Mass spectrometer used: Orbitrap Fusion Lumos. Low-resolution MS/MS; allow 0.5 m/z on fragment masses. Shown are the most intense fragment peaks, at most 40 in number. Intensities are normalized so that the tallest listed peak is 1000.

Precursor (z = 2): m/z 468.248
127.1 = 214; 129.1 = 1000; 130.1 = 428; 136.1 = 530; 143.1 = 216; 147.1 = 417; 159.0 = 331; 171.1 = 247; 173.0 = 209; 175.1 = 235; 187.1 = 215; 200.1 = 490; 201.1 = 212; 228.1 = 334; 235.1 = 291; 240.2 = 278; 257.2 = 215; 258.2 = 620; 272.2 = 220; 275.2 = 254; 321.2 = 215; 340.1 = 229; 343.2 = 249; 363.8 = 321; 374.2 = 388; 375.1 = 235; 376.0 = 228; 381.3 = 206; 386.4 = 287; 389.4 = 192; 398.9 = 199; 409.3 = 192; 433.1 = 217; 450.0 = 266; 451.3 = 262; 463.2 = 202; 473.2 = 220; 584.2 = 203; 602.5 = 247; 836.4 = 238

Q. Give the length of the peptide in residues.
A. 8 amino acid residues.

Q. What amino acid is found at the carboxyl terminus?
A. K (lysine).

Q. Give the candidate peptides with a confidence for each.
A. VSM(+15.99)EVVQK
How sure: 0.99
Next best: none close

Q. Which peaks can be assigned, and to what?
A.
129.1  y1-H2O
258.2  y2-NH3
147.1  y1
374.2  y3
159.0  a2
275.2  y2
602.5  y5
836.4  y7
473.2  y4
187.1  b2
257.2  y2-H2O
463.2  b4